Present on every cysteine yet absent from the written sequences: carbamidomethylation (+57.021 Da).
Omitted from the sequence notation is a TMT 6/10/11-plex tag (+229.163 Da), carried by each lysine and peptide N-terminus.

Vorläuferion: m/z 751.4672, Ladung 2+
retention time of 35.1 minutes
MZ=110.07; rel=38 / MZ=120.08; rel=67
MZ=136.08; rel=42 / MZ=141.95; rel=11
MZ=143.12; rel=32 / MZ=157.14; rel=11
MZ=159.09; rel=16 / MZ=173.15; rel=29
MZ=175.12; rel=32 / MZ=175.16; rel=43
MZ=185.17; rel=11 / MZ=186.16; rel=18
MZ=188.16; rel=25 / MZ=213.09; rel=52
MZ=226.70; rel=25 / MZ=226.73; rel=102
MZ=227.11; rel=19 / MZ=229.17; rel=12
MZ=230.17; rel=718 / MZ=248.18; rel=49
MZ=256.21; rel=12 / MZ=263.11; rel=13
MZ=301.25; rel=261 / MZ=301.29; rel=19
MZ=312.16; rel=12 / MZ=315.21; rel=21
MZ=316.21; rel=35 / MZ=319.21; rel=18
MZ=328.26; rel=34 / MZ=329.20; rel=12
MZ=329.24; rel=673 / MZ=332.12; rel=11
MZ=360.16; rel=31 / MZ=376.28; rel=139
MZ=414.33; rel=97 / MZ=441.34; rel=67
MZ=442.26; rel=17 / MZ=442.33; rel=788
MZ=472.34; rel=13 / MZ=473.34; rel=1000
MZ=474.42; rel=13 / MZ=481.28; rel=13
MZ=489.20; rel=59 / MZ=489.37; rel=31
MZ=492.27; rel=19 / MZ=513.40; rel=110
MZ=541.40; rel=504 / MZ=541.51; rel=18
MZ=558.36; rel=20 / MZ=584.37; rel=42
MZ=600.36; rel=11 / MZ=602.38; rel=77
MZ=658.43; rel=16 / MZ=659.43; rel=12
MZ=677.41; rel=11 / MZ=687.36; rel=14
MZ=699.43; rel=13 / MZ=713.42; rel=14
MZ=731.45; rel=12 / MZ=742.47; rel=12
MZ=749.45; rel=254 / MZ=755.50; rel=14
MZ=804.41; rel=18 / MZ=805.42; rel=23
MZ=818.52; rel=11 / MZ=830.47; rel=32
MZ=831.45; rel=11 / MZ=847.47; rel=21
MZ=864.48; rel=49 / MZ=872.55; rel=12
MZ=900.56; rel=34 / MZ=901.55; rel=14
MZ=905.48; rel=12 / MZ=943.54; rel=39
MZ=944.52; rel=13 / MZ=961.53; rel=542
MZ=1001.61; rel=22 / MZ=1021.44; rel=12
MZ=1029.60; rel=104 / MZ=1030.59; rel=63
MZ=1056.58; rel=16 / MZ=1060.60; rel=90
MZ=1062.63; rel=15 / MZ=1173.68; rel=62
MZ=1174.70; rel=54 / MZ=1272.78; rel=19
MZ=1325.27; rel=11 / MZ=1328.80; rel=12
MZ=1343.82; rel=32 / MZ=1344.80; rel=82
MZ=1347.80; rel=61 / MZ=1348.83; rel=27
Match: VIVPDFEPK, 0.99
Theoretical neutral mass: 1500.8958 Da
Precursor error: +16.0 ppm
Share of listed intensity explained: 81%
Backbone bonds with an ion: 8 of 8
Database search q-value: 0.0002
Interpreted peaks:
| m/z | ion |
|---|---|
| 473.34 | y2 |
| 442.33 | b2 |
| 230.17 | whole tag |
| 329.24 | b1 |
| 961.53 | y6 |
| 541.40 | b3 |
| 301.25 | a1 |
| 749.45 | y4 |
| 376.28 | y1 |
| 513.40 | a3 |
| 1029.60 | b7 |
| 414.33 | a2 |
| 1060.60 | y7 |
| 602.38 | y3 |
| 120.08 | F immonium |
| 1030.59 | b7 13C |
| 1173.68 | y8 |
| 489.20 | int. PDFE |
| 1174.70 | y8 13C |
| 213.09 | int. PD |
| 864.48 | y5 |
| 584.37 | y3-H2O |
| 900.56 | b6 |
| 360.16 | int. PDF |
| 1001.61 | a7 |
| 227.11 | int. EP |
| 901.55 | b6 13C |
| 481.28 | y6++ |
| 263.11 | int. DF |
| 872.55 | a6 |
| 312.16 | int. VPD |
| 742.47 | precursor-H2O++ |
| 731.45 | y4-H2O |

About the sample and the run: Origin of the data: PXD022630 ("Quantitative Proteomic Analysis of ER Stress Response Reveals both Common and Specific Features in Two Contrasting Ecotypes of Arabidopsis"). Sample: Arabidopsis thaliana. Recorded for this sample: material: whole seedlings. Cleavage enzyme: trypsin. Instrument: Q Exactive (fragmentation by HCD).